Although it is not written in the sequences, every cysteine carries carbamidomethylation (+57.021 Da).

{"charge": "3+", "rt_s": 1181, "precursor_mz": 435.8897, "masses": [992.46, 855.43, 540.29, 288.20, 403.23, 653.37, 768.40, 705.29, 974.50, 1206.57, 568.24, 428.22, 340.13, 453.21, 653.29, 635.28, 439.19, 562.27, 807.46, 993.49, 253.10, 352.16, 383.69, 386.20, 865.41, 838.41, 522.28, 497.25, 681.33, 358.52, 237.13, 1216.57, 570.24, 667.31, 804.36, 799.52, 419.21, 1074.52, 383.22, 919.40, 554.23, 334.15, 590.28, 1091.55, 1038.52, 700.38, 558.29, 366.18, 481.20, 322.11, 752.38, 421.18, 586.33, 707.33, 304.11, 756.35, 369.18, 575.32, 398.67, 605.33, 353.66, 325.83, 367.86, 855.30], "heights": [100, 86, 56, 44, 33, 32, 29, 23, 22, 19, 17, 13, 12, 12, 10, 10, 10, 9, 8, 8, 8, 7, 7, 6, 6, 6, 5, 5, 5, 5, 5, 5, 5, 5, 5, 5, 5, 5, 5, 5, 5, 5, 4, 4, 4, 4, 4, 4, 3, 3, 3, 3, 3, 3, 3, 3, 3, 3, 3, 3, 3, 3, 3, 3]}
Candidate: VDVHSDLHDIR
Posterior probability: 0.98
Molecular formula: C55H88N18O19 | Precursor mass error: -0.0 ppm | Bond coverage: 8 of 10 | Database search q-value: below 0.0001 | Order not fixed by the main ion series: V3-H4, I10-R11
Labelled peaks: y_7 855.43; y_4 540.29; y_2 288.20; y_3 403.23; y_5 653.37; y_6 768.40; y_10 1206.57; y_7^2+ 428.22; HSD internal 340.13; HSDL internal 453.21; b_6 653.29; b_6-18 635.28; DVHS internal 439.19; DVH internal 352.16; b_7^2+ 383.69; y_3-17 386.20; y_7-17 838.41; y_4-18 522.28; VH internal 237.13; y_7-18^2+ 419.21; y_9-17 1074.52; y_9 1091.55

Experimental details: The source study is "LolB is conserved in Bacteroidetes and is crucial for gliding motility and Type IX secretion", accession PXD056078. The sample analysed here came from Flavobacterium johnsoniae. The digesting enzyme was trypsin. The measurements were made on timsTOF Pro.